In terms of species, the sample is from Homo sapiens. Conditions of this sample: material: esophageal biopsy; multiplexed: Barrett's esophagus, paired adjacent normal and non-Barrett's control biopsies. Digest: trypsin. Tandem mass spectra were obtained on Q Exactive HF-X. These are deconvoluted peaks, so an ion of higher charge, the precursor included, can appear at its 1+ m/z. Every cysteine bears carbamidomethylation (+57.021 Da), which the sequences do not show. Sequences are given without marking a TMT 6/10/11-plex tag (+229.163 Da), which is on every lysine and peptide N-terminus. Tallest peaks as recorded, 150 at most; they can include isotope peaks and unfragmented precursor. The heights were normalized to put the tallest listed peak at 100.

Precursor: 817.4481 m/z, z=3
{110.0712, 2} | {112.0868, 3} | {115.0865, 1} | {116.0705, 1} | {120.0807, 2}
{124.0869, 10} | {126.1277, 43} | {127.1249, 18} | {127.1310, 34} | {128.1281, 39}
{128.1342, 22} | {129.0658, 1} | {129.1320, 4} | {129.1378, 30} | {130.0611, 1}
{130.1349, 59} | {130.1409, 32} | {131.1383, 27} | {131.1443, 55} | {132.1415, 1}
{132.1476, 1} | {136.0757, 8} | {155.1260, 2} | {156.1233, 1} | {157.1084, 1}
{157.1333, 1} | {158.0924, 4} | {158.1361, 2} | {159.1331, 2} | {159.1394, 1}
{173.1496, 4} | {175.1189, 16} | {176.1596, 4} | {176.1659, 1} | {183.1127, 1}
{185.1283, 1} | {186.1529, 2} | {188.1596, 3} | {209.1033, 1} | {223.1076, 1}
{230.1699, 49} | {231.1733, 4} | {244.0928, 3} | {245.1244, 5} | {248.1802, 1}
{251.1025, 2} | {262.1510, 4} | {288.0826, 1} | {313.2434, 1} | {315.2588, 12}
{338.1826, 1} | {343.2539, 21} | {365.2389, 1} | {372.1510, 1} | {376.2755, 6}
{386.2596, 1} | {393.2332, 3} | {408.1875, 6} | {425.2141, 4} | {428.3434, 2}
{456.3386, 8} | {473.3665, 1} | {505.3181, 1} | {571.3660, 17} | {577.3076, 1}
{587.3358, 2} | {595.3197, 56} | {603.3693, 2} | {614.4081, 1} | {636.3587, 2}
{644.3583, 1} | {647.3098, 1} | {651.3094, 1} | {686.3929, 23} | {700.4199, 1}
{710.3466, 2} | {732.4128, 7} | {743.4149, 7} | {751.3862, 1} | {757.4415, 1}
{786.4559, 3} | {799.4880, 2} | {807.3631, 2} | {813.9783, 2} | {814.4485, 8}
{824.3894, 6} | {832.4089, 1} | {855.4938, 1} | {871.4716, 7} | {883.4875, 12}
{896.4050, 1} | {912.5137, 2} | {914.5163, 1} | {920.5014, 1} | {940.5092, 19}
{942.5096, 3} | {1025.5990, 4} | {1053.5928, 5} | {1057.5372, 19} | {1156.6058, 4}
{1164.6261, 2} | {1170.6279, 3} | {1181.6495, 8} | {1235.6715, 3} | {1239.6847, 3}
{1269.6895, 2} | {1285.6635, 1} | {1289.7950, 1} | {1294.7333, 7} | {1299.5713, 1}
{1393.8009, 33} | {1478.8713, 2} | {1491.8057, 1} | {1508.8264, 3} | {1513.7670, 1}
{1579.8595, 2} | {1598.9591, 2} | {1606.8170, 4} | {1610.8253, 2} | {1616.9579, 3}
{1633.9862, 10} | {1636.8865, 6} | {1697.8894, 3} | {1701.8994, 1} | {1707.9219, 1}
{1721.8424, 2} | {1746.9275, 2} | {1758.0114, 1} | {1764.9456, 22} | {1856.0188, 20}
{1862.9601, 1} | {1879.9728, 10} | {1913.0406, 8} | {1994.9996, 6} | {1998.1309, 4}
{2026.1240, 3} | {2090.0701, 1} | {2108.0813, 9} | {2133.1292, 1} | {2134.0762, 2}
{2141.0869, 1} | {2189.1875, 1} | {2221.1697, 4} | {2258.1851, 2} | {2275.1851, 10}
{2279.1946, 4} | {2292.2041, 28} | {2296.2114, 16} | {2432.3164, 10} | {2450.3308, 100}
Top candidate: LLDDGAGADVIKNDGIYSR - very high
Modified residues: only the fixed ones
Elemental formula: C101[13C]8H178N26[15N]2O35
Precursor error: +0.3 ppm
Intensity explained: 79%
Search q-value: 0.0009
Protein: Calcium-activated chloride channel regulator 2 (CLCA2, Q9UQC9)
Species: Homo sapiens
Residues the ladder does not order: none
Fragment matches: 175.1189 [y1], 262.1510 [y2], 425.2141 [y3], 595.3197 [y5], 710.3466 [y6], 824.3894 [y7], 1181.6495 [y8], 1294.7333 [y9], 1393.8009 [y10], 1508.8264 [y11], 1579.8595 [y12], 1636.8865 [y13], 1707.9219 [y14], 1764.9456 [y15], 1879.9728 [y16], 1994.9996 [y17], 2108.0813 [y18], 343.2539 [b1], 456.3386 [b2], 571.3660 [b3], 686.3929 [b4], 743.4149 [b5], 814.4485 [b6], 871.4716 [b7], 942.5096 [b8], 1057.5372 [b9], 1156.6058 [b10], 1269.6895 [b11], 813.9783 [b12++], 1856.0188 [b14], 1913.0406 [b15], 2026.1240 [b16], 2189.1875 [b17], 157.1084 [y1-H2O], 158.0924 [y1-NH3], 245.1244 [y2-NH3], 408.1875 [y3-NH3], 577.3076 [y5-H2O], 807.3631 [y7-NH3], 1164.6261 [y8-NH3], 1491.8057 [y11-NH3], 1746.9275 [y15-H2O], 1862.9601 [y16-NH3], 2090.0701 [y18-H2O], 315.2588 [a1], 428.3434 [a2], 786.4559 [a6], 914.5163 [a8], 1998.1309 [a16], 2450.3308 [parent], 129.0658 [int(GA)], 223.1076 [int(YS-CO)], 244.0928 [int(DGA)], 251.1025 [int(YS)], 288.0826 [int(DDG)], 587.3358 [int(KND)], 644.3583 [int(KNDG)], 700.4199 [int(IKND)], 112.0868 [R-NH3 immonium], 136.0757 [Y immonium], 230.1699 [tag ion], 126.1277 [reporter], 127.1249 [reporter], 127.1310 [reporter], 128.1281 [reporter], 128.1342 [reporter], 129.1320 [reporter], 129.1378 [reporter], 130.1349 [reporter], 130.1409 [reporter], 131.1383 [reporter], 131.1443 [reporter], 132.1415 [reporter 13C], 132.1476 [reporter 13C], 231.1733 [tag ion 13C]